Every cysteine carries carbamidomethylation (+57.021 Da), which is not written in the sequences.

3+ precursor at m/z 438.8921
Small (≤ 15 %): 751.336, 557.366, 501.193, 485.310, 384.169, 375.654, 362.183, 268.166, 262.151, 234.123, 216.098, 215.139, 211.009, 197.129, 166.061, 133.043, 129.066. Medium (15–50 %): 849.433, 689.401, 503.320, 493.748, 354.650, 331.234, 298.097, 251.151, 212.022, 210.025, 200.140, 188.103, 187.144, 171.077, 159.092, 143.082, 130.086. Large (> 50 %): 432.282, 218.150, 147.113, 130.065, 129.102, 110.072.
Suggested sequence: NTIHCWATIAK [99%]
Chemical formula: C58H91N17O16S | Calculated monoisotopic mass: 1313.6550 Da | Intensity explained: 70% | Order not fixed by the main ion series: N1-T2
What each peak is:
147.113	y1
218.150	y2
331.234	y3
432.282	y4
503.320	y5
689.401	y6
849.433	y7
493.748	y8++
216.098	b2
129.102	y1-H2O
130.086	y1-NH3
200.140	y2-H2O
485.310	y5-H2O
188.103	a2
187.144	int TI-CO
197.129	int TI-H2O
215.139	int TI
251.151	int IH
298.097	int HC
110.072	imm H
133.043	imm C(cam)
159.092	imm W

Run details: Proteins were subjected to digestion with trypsin. Acquisition: HCD on Q Exactive.